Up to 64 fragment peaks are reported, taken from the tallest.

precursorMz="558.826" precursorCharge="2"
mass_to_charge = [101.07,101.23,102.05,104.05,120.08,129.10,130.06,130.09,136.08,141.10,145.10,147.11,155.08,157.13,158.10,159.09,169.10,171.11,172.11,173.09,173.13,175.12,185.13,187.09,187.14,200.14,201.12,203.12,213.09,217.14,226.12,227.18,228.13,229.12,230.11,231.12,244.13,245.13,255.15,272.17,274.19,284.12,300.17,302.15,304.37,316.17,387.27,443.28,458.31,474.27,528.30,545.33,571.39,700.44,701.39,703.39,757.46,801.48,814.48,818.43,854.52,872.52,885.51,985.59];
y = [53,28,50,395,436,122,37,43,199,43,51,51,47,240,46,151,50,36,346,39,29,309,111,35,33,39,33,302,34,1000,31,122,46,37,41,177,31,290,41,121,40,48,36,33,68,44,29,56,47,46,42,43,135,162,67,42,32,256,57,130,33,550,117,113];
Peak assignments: 175.12: y1, 274.19: y2, 387.27: y3, 458.31: y4, 571.39: y5, 700.44: y6, 801.48: y7, 872.52: y8, 985.59: y9, 245.13: b2, 316.17: b3, 854.52: y8-18, 217.14: a2, 145.10: internal AT-28, 155.08: internal AT-18, 157.13: internal LA-28, 173.09: internal AT, 185.13: internal LA, 102.05: imm E, 104.05: imm M
Putative IDs:
1. MLATELAIVR (prob. 99%)
Mods: none; Molecular formula: C49H89N13O14S; Matched intensity: 52%; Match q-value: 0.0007; Precursor neutral mass: 1115.637 Da; Order not shown by the fragments: none

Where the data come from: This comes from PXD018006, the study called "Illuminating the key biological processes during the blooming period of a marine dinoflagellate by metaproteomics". The sample is from Prorocentrum donghaiense. Metaproteomic comparison of field-collected cells of the bloom-forming marine dinoflagellate Prorocentrum donghaiense at non-bloom, mid-bloom and late-bloom stages, asking how high biomass growth is sustained under low CO2 and inorganic nutrients. The deposited runs appear to be high-pH fractions of peptide samples. Experimental condition: material: cells (field phytoplankton); setting: coastal sea, dinoflagellate bloom area; extract: tryptic peptides, high-pH reversed-phase fraction. The digesting enzyme was trypsin. The measurements used Q Exactive HF as the mass spectrometer and HCD for fragmentation.